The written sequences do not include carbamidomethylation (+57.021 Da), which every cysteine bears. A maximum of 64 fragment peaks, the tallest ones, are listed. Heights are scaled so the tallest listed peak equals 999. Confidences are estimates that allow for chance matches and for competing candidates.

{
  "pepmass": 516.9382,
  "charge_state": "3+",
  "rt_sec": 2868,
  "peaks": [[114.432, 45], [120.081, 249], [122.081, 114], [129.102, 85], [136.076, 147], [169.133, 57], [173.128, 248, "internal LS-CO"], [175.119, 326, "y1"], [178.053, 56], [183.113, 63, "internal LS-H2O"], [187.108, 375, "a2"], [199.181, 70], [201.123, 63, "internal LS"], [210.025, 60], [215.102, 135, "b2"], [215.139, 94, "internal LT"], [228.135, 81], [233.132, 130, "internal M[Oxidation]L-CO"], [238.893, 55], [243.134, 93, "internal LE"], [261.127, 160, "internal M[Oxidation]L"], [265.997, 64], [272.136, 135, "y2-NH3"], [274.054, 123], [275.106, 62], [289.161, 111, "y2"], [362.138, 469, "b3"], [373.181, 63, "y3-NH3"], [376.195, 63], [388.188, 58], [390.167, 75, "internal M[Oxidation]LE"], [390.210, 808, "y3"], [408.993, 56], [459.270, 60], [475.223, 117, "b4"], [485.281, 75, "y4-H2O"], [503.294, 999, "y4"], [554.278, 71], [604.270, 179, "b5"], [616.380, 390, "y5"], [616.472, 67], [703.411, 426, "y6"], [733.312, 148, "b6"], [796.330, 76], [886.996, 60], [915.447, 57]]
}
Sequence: DVM[Oxidation]LEELSLLTNR
Confidence: 99%
Mods: oxidation on M3
Precursor mass error: +4.0 ppm
Intensity explained: 76%
Backbone bonds with an ion: 11 of 12
Measured neutral mass: 1547.793 Da
Order not fixed by the main ion series: D1-V2

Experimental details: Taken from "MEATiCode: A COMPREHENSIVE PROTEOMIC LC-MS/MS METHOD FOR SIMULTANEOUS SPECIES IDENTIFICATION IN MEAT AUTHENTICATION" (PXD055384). Experimental condition: extract: ammonium bicarbonate protein extract, tryptic digest. Digest: trypsin. Instrument: Q Exactive (fragmentation by HCD).